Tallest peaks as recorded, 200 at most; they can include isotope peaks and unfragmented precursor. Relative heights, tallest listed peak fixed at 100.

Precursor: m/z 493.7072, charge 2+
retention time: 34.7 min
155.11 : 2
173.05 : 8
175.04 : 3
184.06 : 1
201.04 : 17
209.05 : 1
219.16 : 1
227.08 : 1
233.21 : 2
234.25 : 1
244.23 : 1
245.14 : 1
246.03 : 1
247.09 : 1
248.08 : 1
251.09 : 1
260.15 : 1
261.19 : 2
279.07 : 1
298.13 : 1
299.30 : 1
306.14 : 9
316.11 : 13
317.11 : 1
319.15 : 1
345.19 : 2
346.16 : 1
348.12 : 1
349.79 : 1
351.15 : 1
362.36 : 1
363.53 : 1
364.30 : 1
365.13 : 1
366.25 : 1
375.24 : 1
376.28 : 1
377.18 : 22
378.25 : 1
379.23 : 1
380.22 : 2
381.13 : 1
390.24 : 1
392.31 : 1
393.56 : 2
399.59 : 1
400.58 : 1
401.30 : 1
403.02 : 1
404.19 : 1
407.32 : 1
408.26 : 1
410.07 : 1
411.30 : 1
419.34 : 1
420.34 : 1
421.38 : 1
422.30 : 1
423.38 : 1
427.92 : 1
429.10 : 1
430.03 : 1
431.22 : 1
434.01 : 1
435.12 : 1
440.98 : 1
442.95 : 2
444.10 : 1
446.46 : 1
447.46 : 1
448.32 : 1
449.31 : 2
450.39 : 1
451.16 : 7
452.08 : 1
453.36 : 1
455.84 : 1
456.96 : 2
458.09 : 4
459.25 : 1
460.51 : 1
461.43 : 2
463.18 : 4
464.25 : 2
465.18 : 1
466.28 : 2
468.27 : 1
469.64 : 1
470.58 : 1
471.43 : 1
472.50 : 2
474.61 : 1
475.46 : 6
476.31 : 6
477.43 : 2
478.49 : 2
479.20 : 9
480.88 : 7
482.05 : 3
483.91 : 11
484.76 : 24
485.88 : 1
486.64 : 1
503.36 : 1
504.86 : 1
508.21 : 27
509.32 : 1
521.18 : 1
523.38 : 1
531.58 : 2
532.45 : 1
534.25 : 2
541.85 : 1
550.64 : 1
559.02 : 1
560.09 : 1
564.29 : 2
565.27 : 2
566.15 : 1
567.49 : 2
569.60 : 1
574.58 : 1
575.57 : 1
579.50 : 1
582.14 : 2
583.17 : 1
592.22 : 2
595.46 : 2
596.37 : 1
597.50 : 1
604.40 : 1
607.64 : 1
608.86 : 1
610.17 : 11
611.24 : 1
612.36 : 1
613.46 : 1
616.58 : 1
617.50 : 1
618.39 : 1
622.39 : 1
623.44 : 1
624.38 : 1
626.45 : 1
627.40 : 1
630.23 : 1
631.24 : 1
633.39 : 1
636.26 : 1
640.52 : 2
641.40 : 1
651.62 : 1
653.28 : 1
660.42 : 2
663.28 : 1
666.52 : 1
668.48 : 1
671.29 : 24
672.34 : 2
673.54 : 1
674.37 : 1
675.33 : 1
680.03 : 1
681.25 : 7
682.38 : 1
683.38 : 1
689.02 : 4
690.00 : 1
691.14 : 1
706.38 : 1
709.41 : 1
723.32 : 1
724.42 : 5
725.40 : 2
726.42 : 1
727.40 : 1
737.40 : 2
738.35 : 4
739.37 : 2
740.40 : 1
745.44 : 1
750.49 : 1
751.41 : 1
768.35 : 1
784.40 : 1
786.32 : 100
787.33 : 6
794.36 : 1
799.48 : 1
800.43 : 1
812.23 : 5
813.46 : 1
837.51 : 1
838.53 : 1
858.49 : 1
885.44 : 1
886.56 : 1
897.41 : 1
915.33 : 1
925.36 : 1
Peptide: AEDYMAMR
Conf.: very strong, 99%
Elemental formula: C40H63N11O14S2 | Monoisotopic mass: 985.3997 Da | Precursor mass error: +0.1 ppm | Cleavages seen: 7 of 7 | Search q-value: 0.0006 | Order not shown by the fragments: none
Fragment assignments:
175.04  y_1
306.14  y_2
377.18  y_3
508.21  y_4
671.29  y_5
786.32  y_6
458.09  y_7(2+)
201.04  b_2
316.11  b_3
479.20  b_4
610.17  b_5
681.25  b_6
812.23  b_7
592.22  b_5-H2O
173.05  a_2
451.16  a_4
484.76  precursor-H2O(2+)
378.25  y_3 iso1
509.32  y_4 iso1
611.24  b_5 iso1
672.34  y_5 iso1
682.38  b_6 iso1
787.33  y_6 iso1

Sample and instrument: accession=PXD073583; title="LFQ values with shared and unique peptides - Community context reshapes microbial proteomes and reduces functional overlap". Sample details: medium: YCFA medium. Digestion protease: trypsin. Fragmented using CID. Fragment tolerance: 0.5 m/z.